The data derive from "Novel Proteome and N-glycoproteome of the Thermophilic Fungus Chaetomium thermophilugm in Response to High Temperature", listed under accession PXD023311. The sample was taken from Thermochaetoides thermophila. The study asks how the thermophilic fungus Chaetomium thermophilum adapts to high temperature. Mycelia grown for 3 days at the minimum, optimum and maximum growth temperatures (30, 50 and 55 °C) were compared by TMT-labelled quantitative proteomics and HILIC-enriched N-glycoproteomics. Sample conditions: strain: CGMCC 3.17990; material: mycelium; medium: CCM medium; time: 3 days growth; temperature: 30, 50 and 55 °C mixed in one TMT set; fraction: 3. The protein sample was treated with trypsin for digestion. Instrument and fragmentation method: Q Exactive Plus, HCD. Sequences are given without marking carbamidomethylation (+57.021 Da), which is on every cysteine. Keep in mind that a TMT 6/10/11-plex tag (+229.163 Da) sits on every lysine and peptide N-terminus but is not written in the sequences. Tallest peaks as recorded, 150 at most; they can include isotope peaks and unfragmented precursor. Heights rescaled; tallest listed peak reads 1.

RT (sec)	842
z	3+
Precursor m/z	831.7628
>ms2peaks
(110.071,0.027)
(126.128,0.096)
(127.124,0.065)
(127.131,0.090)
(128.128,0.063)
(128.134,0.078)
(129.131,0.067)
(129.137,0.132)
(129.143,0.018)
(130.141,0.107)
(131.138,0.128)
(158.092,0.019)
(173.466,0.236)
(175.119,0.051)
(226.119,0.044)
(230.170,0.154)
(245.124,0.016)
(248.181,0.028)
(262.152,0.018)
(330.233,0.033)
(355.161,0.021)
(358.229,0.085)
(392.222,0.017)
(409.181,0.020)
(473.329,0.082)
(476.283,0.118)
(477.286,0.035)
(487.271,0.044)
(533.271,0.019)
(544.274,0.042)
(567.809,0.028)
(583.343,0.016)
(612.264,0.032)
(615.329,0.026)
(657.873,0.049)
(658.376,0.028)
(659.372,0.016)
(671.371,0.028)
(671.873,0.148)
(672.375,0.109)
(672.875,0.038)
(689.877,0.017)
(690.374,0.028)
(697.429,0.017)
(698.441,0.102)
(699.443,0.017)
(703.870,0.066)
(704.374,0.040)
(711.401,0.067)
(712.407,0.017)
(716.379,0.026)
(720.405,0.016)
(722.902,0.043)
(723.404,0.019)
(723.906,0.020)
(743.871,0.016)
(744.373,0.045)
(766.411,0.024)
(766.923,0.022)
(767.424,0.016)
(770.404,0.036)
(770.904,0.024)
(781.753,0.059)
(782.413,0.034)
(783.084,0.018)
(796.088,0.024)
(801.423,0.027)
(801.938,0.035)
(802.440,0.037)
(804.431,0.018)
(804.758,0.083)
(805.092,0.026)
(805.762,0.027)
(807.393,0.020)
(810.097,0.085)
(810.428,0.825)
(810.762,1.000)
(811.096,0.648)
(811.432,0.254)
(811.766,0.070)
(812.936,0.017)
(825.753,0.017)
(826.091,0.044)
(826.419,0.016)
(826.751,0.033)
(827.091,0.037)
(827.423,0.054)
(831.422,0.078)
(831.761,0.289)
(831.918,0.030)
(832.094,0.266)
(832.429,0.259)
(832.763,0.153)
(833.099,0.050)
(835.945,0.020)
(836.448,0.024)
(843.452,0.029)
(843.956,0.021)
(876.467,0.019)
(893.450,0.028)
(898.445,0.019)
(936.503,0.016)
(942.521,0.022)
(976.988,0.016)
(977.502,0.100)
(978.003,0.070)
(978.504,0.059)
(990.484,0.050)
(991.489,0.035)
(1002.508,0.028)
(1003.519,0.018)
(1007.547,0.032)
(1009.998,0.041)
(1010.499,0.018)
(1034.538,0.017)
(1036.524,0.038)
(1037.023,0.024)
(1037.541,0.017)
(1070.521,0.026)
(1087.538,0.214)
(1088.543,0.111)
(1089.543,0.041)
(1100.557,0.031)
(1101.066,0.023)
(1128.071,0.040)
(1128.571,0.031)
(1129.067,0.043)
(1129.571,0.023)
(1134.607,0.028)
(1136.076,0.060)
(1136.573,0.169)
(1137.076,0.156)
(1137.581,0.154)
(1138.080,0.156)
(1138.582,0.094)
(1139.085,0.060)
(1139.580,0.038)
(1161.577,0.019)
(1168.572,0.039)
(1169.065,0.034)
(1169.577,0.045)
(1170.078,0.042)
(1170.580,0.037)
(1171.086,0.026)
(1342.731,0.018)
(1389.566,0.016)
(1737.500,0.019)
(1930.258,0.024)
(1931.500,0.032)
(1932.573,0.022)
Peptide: QEQEM(+15.99)ASKPPSQSDITSR, secure, 99%
PTMs: oxidation on M5
Formula: C97[13C]8H175N27[15N]2O38S
Calculated mass: 2492.2583 Da
Explained intensity: 60%
Source protein: Uncharacterized protein (CTHT_0046390, G0S9M1)
Location: 151-168
Neutral mass: 2492.267 Da
Residues whose order the peaks leave open: P10-D14, I15-T16
Peaks accounted for:
ion	m/z
tag reporter	126.128
tag reporter	127.124
tag reporter	127.131
tag reporter	128.128
tag reporter	128.134
tag reporter	129.131
tag reporter	129.137
tag reporter	129.143
tag reporter	130.141
tag reporter	131.138
y1-17	158.092
y1	175.119
intact tag	230.170
y2-17	245.124
y2	262.152
a1	330.233
b1	358.229
y4	476.283
y4 M+1	477.286
b2	487.271
y10^2	544.274
int(PPSQSD)	612.264
b3	615.329
b8^2	703.870
b8^2 M+1	704.374
a4	716.379
y11^2	722.902
y11^2 M+1	723.404
y11^2 M+2	723.906
b4	744.373
y12^2	766.411
y13^2	801.938
y13^2 M+1	802.440
p-64^3	810.428
p-64^3 M+1	810.762
p-64^3 M+2	811.096
p-64^3 M+3	811.432
p-18^3	825.753
p-17^3	826.091
p-17^3 M+1	826.419
p-17^3 M+2	826.751
p-17^3 M+3	827.091
p^3	831.761
p^3 M+1	832.094
p^3 M+2	832.429
p^3 M+3	832.763
b6-64	898.445
y9	990.484
y9 M+1	991.489
y10-17	1070.521
y10	1087.538
y10 M+1	1088.543
y10 M+2	1089.543
b8-64	1342.731